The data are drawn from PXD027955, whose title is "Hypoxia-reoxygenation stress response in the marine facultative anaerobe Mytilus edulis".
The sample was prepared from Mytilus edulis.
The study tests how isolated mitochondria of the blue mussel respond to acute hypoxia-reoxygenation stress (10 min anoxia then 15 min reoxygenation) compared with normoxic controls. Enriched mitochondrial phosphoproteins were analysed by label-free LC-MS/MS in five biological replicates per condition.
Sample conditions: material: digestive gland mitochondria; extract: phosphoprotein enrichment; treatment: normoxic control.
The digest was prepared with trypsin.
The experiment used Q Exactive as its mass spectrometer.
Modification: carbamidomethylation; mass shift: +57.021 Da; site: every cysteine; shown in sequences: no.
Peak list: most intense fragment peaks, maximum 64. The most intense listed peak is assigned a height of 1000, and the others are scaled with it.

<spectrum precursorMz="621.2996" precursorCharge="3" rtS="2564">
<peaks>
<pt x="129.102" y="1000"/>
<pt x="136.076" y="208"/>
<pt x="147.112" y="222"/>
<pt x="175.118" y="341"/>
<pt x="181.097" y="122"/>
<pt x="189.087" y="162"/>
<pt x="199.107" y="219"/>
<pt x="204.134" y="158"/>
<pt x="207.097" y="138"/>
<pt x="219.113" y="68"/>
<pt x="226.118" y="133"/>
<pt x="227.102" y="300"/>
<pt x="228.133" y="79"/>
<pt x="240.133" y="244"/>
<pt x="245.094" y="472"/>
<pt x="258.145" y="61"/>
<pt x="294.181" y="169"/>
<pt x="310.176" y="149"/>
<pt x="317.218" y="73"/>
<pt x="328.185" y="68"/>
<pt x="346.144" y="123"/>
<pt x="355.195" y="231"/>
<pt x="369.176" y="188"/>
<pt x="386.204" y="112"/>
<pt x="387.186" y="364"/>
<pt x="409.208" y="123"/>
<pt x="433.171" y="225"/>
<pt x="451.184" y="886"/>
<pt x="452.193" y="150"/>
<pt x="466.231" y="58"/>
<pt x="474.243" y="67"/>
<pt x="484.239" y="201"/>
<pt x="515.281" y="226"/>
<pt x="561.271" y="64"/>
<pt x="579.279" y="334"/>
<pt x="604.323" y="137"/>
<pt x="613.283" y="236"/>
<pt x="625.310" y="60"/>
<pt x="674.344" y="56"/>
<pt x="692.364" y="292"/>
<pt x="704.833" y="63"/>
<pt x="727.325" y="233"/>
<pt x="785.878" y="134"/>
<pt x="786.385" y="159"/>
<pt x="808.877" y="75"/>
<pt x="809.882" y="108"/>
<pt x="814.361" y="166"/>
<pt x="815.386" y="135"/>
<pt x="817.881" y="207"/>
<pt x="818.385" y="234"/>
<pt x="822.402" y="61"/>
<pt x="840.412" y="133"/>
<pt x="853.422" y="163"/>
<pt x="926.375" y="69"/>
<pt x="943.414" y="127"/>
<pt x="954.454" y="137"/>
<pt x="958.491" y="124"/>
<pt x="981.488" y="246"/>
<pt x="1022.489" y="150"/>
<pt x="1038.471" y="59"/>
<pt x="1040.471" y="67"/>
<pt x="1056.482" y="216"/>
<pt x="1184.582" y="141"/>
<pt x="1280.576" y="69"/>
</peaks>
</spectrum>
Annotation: 207.097 -> y2, 451.184 -> y4, 579.279 -> y5, 692.364 -> y6, 1022.489 -> y9, 1280.576 -> y11, 704.833 -> y12++, 817.881 -> y14++, 228.133 -> b3, 840.412 -> b8, 954.454 -> b9, 189.087 -> y2-H2O, 387.186 -> y4-CH4SO, 433.171 -> y4-H2O, 515.281 -> y5-CH4SO, 561.271 -> y5-H2O, 674.344 -> y6-H2O, 785.878 -> y14-CH4SO++, 808.877 -> y14-H2O++, 822.402 -> b8-H2O, 346.144 -> PM(+15.99)T internal, 355.195 -> PEK internal, 484.239 -> PEKE internal, 613.283 -> PEKEE internal, 727.325 -> PEKEEN internal, 786.385 -> y14-CH4SO++ M+1, 818.385 -> y14++ M+1
Top hit: GGLPEKEENSELKPM(+15.99)TS (99%)
Modifications: oxidation on M15
Chemical formula: C77H128N20O31S
Precursor mass error: -0.3 ppm
Share of listed intensity explained: 45%
Bond coverage: 9 of 16
Source protein: Major facilitator superfamily (MFS) profile domain-containing protein (MEDL_19721, A0A8S3REW9)
Protein's organism: Mytilus edulis
Neutral mass: 1860.877 Da